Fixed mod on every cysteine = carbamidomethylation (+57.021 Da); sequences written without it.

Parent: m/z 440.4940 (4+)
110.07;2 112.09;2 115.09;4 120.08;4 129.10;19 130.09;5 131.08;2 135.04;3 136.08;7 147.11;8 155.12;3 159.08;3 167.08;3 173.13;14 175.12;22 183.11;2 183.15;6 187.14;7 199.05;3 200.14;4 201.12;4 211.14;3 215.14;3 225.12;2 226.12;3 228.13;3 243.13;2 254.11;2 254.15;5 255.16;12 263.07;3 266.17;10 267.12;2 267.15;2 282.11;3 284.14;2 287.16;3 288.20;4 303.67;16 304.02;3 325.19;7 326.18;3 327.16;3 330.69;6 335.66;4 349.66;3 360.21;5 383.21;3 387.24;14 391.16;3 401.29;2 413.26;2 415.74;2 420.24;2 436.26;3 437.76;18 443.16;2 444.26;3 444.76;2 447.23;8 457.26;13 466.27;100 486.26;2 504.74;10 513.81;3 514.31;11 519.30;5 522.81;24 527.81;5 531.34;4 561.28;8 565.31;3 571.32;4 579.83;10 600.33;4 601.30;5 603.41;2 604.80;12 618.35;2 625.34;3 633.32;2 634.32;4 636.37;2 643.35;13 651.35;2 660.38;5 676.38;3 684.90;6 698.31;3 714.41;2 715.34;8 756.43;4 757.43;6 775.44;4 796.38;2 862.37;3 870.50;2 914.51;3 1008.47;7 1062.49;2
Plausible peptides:
1) M[Oxidation]DKPLNIGTIETVRR (0.99)
Modified residues: oxidation on M1; Formula: C74H131N23O24S; Theoretical neutral mass: 1757.9458 Da; Precursor error: +0.6 ppm; Explained intensity: 59%; Measured neutral mass: 1757.947 Da; Order not shown by the fragments: M1-D2, T12-R14
Ion assignments:
* 175.12 = y(1)
* 531.34 = y(4)
* 266.17 = y(4)^2
* 660.38 = y(5)
* 330.69 = y(5)^2
* 387.24 = y(6)^2
* 437.76 = y(7)^2
* 466.27 = y(8)^2
* 522.81 = y(9)^2
* 579.83 = y(10)^2
* 636.37 = y(11)^2
* 684.90 = y(12)^2
* 263.07 = b(2)
* 391.16 = b(3)
* 601.30 = b(5)
* 715.34 = b(6)
* 413.26 = y(3)-NH3
* 514.31 = y(4)-NH3
* 643.35 = y(5)-NH3
* 756.43 = y(6)-NH3
* 914.51 = y(8)-NH3
* 457.26 = y(8)-H2O^2
* 513.81 = y(9)-H2O^2
* 571.32 = y(10)-NH3^2
* 676.38 = y(12)-NH3^2
* 651.35 = b(6)-CH4SO
* 698.31 = b(6)-NH3
* 349.66 = b(6)-NH3^2
* 131.08 = internal GT-CO
* 159.08 = internal GT
* 173.13 = internal TV-CO
* 183.11 = internal TV-H2O
* 183.15 = internal PL-CO
* 187.14 = internal TI-CO
* 200.14 = internal LN-CO
* 201.12 = internal TV
* 211.14 = internal PL
* 215.14 = internal TI
* 225.12 = internal IE-H2O
* 228.13 = internal LN
* 243.13 = internal IE
* 325.19 = internal PLN
* 112.09 = immonium R-NH3

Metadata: The sample derives from Helicobacter cinaedi CCUG 18818 = ATCC BAA-847. Recorded for this sample: strain: ATCC BAA-847. Digestion: trypsin. For these measurements the instrument was Q Exactive HF.